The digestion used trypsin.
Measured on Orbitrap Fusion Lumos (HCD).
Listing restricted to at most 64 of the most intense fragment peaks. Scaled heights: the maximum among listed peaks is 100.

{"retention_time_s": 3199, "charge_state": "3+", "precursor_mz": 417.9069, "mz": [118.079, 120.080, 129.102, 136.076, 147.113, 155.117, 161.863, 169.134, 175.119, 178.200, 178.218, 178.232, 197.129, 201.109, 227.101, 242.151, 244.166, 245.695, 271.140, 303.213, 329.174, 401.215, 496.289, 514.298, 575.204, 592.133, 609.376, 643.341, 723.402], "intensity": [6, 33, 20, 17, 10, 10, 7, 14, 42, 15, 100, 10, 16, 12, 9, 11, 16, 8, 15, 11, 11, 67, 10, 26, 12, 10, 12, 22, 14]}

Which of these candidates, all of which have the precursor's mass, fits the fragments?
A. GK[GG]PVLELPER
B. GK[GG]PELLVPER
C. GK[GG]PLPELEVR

Answer: A

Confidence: firm
Peak assignments: 175.12 [y1], 201.11 [y3^2+], 401.22 [y3], 496.29 [b4], 514.30 [y4], 609.38 [b5], 643.34 [y5]